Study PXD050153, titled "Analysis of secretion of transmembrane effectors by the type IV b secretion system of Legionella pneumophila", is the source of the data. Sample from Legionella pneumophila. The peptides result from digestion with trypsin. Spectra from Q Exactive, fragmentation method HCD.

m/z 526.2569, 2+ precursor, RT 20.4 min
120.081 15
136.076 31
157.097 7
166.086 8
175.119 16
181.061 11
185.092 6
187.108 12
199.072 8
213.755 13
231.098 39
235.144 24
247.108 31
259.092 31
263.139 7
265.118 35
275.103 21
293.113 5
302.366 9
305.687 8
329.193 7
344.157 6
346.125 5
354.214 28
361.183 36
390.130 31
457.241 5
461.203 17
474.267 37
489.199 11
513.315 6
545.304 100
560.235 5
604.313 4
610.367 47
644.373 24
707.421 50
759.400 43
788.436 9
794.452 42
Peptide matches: {"EYN(+0.98)VALGER": "99%"}
PTMs: deamidation on N3; Chemical formula: C45H70N12O17; Species: Legionella pneumophila; Order taken from the database: E1-Y2, G7-E8
Fragment assignments: 136.076 -> imm. Y; 175.119 -> y(1); 265.118 -> a(2); 275.103 -> b(2)-H2O; 293.113 -> b(2); 344.157 -> y(3)-NH3; 361.183 -> y(3); 390.130 -> b(3)-H2O; 457.241 -> y(4)-NH3; 474.267 -> y(4); 489.199 -> b(4)-H2O; 545.304 -> y(5); 560.235 -> b(5)-H2O; 644.373 -> y(6); 759.400 -> y(7)